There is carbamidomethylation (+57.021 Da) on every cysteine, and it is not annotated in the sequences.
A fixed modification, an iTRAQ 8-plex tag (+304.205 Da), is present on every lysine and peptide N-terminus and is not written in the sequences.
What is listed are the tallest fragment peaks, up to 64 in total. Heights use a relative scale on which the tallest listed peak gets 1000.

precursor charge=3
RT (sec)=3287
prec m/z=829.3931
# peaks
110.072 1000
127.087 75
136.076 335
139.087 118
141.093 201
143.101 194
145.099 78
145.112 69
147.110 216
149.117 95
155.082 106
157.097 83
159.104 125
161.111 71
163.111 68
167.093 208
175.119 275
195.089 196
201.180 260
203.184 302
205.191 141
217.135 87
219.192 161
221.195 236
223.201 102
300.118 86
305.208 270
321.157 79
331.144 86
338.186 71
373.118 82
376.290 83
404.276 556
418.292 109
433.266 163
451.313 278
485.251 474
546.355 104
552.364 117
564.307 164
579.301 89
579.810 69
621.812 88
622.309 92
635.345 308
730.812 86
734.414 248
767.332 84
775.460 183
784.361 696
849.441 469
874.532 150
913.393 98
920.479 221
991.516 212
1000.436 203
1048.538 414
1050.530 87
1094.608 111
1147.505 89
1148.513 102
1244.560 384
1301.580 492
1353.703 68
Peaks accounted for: 175.119 = y1, 338.186 = y2, 485.251 = y3, 784.361 = y6, 913.393 = y7, 1000.436 = y8, 1147.505 = y9, 1244.560 = y10, 1301.580 = y11, 404.276 = b1, 564.307 = b2, 635.345 = b3, 734.414 = b4, 849.441 = b5, 920.479 = b6, 991.516 = b7, 1048.538 = b8, 621.812 = b10²⁺, 321.157 = y2-NH3, 767.332 = y6-NH3, 376.290 = a1, 127.087 = GP-CO internal, 155.082 = GP internal, 167.093 = GH-CO internal, 195.089 = GH internal, 300.118 = PSD internal, 331.144 = CAV internal, 110.072 = imm. H, 136.076 = imm. Y, 622.309 = b10²⁺ 13C, 1148.513 = y9 13C
ID: VCAVN[Deamidated]AAGHGPFSEPSDFYR [high, 99%]
Explained intensity: 64%
Backbone bonds with an ion: 17 of 19
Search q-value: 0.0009
Precursor neutral mass: 2485.157 Da

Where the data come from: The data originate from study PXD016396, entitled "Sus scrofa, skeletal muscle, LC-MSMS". Species of origin: Sus scrofa domesticus. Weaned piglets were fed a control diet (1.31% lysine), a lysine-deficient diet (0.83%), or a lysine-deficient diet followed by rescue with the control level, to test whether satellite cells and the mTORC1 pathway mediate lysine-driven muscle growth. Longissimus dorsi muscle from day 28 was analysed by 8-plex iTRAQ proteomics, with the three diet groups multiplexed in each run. Recorded for this sample: run type: fraction series; strain: Duroc x Landrace x Large White crossbred; material: longissimus dorsi skeletal muscle; multiplexed diets: control (1.31% lysine), lysine deficiency (0.83% lysine), lysine rescue, pooled reference; fraction: 14. Digestion of the proteins employed trypsin. Acquisition details: instrument Orbitrap Fusion, fragmentation HCD.